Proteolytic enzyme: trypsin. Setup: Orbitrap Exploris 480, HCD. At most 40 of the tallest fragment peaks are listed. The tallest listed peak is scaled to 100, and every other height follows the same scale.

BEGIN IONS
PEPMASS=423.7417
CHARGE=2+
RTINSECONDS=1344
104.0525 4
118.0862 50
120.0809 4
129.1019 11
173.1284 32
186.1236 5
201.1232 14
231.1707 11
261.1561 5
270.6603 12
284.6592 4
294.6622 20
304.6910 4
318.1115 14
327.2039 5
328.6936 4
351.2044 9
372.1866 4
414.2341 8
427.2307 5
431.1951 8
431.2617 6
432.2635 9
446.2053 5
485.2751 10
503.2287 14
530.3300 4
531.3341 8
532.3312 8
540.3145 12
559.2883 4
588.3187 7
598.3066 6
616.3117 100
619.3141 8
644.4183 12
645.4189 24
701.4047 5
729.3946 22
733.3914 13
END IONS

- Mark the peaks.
  * 118.09 = y1 +V
* 231.17 = y2 +I
* 733.39 = y7
* 414.23 = b4
* 485.28 = b5 +A
* 616.31 = b6 +M
* 729.39 = b7 +I
* 598.31 = b6-H2O
* 588.32 = a6
* 701.40 = a7
* 186.12 = internal-GK
* 318.11 = internal-DAM
* 372.19 = internal-GKDA
* 431.20 = internal-DAMI
* 446.21 = internal-KDAM
* 104.05 = M immonium

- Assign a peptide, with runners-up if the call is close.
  {"IGKDAMIV": 0.98}

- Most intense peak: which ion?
  m/z 616.3117 is assigned as b6, that is, the first 6 residues (IGKDAM), charge 1+.